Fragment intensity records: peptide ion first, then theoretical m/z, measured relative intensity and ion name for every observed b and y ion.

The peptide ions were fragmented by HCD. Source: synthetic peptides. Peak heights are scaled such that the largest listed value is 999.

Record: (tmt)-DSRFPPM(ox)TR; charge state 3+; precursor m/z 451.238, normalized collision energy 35
345.197: 999 "b(1)"
294.669: 710 "b(3)(2+)"
175.119: 447 "y(1)"
504.258: 368 "y(8)(2+)"
368.203: 210 "b(4)(2+)"
416.729: 105 "b(5)(2+)"
520.255: 105 "y(4)"
617.308: 105 "y(5)"
309.157: 79 "y(5)(2+)"
276.167: 53 "y(2)"
432.229: 53 "b(2)"
465.256: 53 "b(6)(2+)"
538.773: 53 "b(7)(2+)"
589.297: 26 "b(8)(2+)"
764.376: 26 "y(6)"

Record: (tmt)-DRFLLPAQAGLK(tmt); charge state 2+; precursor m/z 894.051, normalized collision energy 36
721.956: 999 "y(11)(2+)"
913.567: 979 "y(7)"
376.276: 709 "y(1)"
546.381: 340 "y(3)"
874.535: 330 "b(5)"
617.418: 280 "y(4)"
501.298: 230 "b(2)"
1286.803: 220 "y(10)"
1026.651: 210 "y(8)"
489.360: 160 "y(2)"
761.451: 160 "b(4)"
816.514: 150 "y(6)"
345.197: 140 "b(1)"
649.875: 140 "b(10)(2+)"
745.477: 140 "y(5)"
1411.826: 140 "b(11)"
1298.742: 130 "b(10)"
1170.683: 120 "b(8)"
1042.625: 90 "b(7)"
1139.735: 90 "y(9)"
585.845: 70 "b(8)(2+)"
648.367: 70 "b(3)"
1241.720: 70 "b(9)"
621.364: 60 "b(9)(2+)"
1442.905: 60 "y(11)"
706.417: 50 "b(11)(2+)"
971.588: 30 "b(6)"

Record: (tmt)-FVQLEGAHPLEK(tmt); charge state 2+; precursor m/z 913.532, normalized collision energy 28
715.455: 999 "y(4)"
1111.610: 519 "b(8)"
974.551: 370 "b(7)"
846.492: 360 "b(5)"
980.573: 320 "y(7)"
852.514: 250 "y(5)"
376.276: 230 "y(1)"
476.307: 220 "b(2)"
604.366: 210 "b(3)"
377.239: 200 "b(1)"
717.450: 190 "b(4)"
1450.789: 160 "b(11)"
1109.615: 150 "y(8)"
505.318: 110 "y(2)"
903.514: 110 "b(6)"
1222.699: 110 "y(9)"
725.898: 100 "b(11)(2+)"
1449.826: 100 "y(11)"
1350.758: 90 "y(10)"
725.417: 70 "y(11)(2+)"
923.551: 60 "y(6)"
1321.747: 60 "b(10)"
611.853: 30 "y(9)(2+)"
618.402: 30 "y(3)"
661.377: 30 "b(10)(2+)"
675.883: 30 "y(10)(2+)"

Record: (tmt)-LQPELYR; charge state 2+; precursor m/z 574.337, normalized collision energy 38
471.313: 999 "b(2)"
175.119: 909 "y(1)"
697.408: 659 "b(4)"
343.254: 589 "b(1)"
677.362: 410 "y(5)"
451.266: 390 "y(3)"
810.492: 340 "b(5)"
805.420: 210 "y(6)"
338.182: 110 "y(2)"
973.556: 110 "b(6)"
568.366: 20 "b(3)"
580.309: 20 "y(4)"

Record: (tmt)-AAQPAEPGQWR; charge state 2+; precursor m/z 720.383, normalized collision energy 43
643.331: 999 "y(5)"
500.303: 949 "b(3)"
372.244: 799 "b(2)"
301.207: 769 "b(1)"
175.119: 420 "y(1)"
940.464: 290 "y(8)"
797.435: 250 "b(6)"
668.393: 210 "b(5)"
361.198: 100 "y(2)"
1139.559: 100 "y(10)"
597.356: 70 "b(4)"
546.278: 40 "y(4)"
843.411: 40 "y(7)"
1265.648: 40 "b(10)"
489.257: 30 "y(3)"
772.374: 30 "y(6)"
1068.522: 30 "y(9)"
1079.568: 20 "b(9)"
894.488: 10 "b(7)"
951.510: 10 "b(8)"

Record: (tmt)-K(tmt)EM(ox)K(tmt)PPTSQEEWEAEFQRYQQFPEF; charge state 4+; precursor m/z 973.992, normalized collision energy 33
392.182: 999 "y(3)"
1118.906: 460 "b(21)(3+)"
663.703: 270 "b(11)(3+)"
768.743: 270 "b(13)(3+)"
1076.220: 220 "b(20)(3+)"
1167.929: 220 "b(22)(3+)"
995.050: 190 "b(11)(2+)"
539.250: 160 "y(4)"
610.886: 130 "b(4)(2+)"
725.729: 130 "b(12)(3+)"
792.422: 120 "b(14)(3+)"
835.436: 110 "b(15)(3+)"
295.129: 80 "y(2)"
930.529: 80 "b(10)(2+)"
979.179: 80 "b(18)(3+)"
1152.611: 80 "b(13)(2+)"
166.086: 70 "y(1)"
620.688: 70 "b(10)(3+)"
1114.532: 60 "y(8)"
587.428: 50 "b(1)"
758.462: 50 "b(7)(2+)"
1252.651: 50 "b(15)(2+)"
801.978: 40 "b(8)(2+)"
1389.659: 40 "y(10)"
358.739: 30 "b(2)(2+)"
577.674: 30 "b(9)(3+)"
1033.534: 30 "b(19)(3+)"
1188.130: 30 "b(14)(2+)"
1242.590: 30 "y(9)"
432.257: 20 "b(3)(2+)"
659.412: 20 "b(5)(2+)"
866.008: 20 "b(9)(2+)"
884.459: 20 "b(16)(3+)"
1518.701: 20 "y(11)"
1589.738: 20 "y(12)"
505.977: 10 "b(7)(3+)"

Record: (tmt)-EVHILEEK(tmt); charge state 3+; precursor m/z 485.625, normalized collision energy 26
298.174: 999 "b(3)(2+)"
354.716: 919 "b(4)(2+)"
634.361: 919 "y(3)"
595.340: 869 "b(3)"
747.445: 799 "y(4)"
505.318: 440 "y(2)"
411.258: 410 "b(5)(2+)"
475.779: 340 "b(6)(2+)"
376.276: 150 "y(1)"
708.424: 140 "b(4)"
458.281: 120 "b(2)"
374.226: 80 "y(4)(2+)"
540.300: 70 "b(7)(2+)"
860.529: 70 "y(5)"
430.768: 60 "y(5)(2+)"
359.213: 50 "b(1)"
548.832: 30 "y(7)(2+)"
317.684: 20 "y(3)(2+)"
499.298: 20 "y(6)(2+)"

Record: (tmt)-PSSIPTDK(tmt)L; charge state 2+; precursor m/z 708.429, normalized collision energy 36
802.487: 999 "y(5)"
489.360: 869 "y(2)"
501.287: 669 "b(3)"
614.371: 609 "b(4)"
927.498: 300 "b(7)"
414.255: 230 "b(2)"
642.882: 120 "b(8)(2+)"
915.571: 80 "y(6)"
604.387: 60 "y(3)"
1002.603: 60 "y(7)"
1089.635: 50 "y(8)"
705.434: 40 "y(4)"
812.472: 30 "b(6)"
327.223: 20 "b(1)"

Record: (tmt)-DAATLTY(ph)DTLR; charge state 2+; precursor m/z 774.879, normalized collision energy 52
175.119: 999 "y(1)"
345.197: 929 "b(1)"
487.271: 579 "b(3)"
416.234: 539 "b(2)"
588.319: 440 "b(4)"
389.251: 400 "y(3)"
288.203: 180 "y(2)"
701.403: 80 "b(5)"
504.278: 40 "y(4)"
802.451: 30 "b(6)"